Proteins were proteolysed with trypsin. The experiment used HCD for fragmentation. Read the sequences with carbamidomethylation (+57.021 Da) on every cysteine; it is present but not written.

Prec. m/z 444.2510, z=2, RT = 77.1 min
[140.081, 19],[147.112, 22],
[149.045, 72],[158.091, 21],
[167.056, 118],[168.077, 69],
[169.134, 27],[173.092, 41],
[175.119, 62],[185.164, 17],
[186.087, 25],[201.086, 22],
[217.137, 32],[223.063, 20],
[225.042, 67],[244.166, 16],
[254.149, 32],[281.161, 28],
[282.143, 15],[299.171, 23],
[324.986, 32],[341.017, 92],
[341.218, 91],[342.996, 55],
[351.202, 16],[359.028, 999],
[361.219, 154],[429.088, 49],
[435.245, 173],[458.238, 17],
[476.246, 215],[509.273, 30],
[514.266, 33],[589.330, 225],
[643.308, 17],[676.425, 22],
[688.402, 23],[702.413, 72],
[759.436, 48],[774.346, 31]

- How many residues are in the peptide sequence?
  8 residues in total.

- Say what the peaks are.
  175.119 -> y1, 361.219 -> y3, 476.246 -> y4, 589.330 -> y5, 702.413 -> y6, 759.436 -> y7, 186.087 -> b2, 299.171 -> b3, 458.238 -> y4-H2O, 168.077 -> b2-H2O, 281.161 -> b3-H2O, 282.143 -> b3-NH3, 509.273 -> b5-H2O, 158.091 -> a2, 435.245 -> precursor-H2O++

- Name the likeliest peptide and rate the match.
  QGILDSVR (90%) or QGIIDSVR (10%)
Mass alone cannot separate the I and L versions.
Apparently also in the isolation window: IMEYGFK, charge 2, m/z 444.22; its peaks: 147.112 -> y1, 351.202 -> y3, 514.266 -> y4, 643.308 -> y5, 774.346 -> y6